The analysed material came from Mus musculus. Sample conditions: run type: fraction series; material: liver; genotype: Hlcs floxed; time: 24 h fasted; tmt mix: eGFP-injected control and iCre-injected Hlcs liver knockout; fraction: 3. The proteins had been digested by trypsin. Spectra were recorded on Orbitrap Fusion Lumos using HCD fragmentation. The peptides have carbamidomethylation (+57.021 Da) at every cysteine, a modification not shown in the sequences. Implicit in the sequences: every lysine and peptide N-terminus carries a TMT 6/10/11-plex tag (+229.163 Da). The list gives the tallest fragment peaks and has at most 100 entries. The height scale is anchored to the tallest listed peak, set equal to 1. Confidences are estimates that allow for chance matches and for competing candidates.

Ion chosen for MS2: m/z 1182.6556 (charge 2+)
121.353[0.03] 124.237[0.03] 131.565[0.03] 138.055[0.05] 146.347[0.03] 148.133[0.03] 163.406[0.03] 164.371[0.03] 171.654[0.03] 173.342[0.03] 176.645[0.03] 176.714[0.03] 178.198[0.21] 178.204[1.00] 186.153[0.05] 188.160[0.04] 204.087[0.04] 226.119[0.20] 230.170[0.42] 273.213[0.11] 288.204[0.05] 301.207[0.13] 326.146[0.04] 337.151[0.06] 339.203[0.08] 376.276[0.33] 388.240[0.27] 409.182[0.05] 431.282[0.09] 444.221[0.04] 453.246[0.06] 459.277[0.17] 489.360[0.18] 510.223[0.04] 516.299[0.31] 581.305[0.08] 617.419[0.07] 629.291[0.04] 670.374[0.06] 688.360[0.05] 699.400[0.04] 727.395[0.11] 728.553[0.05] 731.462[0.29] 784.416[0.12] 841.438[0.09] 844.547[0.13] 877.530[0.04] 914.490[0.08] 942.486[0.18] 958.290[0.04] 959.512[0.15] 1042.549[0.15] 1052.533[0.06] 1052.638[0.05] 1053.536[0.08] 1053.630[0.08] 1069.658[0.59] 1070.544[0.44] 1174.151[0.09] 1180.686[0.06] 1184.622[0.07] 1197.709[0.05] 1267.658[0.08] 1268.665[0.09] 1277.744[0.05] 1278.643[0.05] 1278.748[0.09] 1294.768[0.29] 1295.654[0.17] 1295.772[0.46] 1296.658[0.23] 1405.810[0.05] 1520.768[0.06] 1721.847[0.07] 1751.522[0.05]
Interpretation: ASAGPGGGGTQPQPQLNQLK - very high
Chemical formula: C96[13C]8H172N28[15N]2O32; Calculated mass: 2363.2963 Da; Intensity explained: 65%; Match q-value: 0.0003; From protein: Probable ATP-dependent RNA helicase DDX6 (Ddx6, P54823); Residues: 27-46; Organism: Mus musculus; Observed mass: 2363.297 Da; Order taken from the database: P5-G6, P14-Q15
Annotation: 226.119 is internal-QP; 230.170 is tag ion; 273.213 is a(1); 301.207 is b(1); 326.146 is internal-PGGGG; 339.203 is internal-PQL; 376.276 is y(1); 388.240 is b(2); 431.282 is a(3); 453.246 is internal-PQLN; 459.277 is b(3); 489.360 is y(2); 516.299 is b(4); 581.305 is internal-PQLNQ; 617.419 is y(3); 670.374 is b(6); 699.400 is a(7); 727.395 is b(7); 731.462 is y(4); 784.416 is b(8); 841.438 is b(9); 844.547 is y(5); 914.490 is a(10); 942.486 is b(10); 1042.549 is a(11); 1052.533 is b(11)-H2O; 1052.638 is y(7)-NH3; 1069.658 is y(7); 1070.544 is b(11); 1174.151 is parent-NH3(2+); 1180.686 is y(8)-NH3; 1197.709 is y(8); 1267.658 is a(13); 1268.665 is a(13) iso1; 1277.744 is y(9)-NH3; 1294.768 is y(9); 1295.654 is b(13); 1296.658 is b(13) iso1; 1405.810 is y(10)-NH3; 1520.768 is b(15)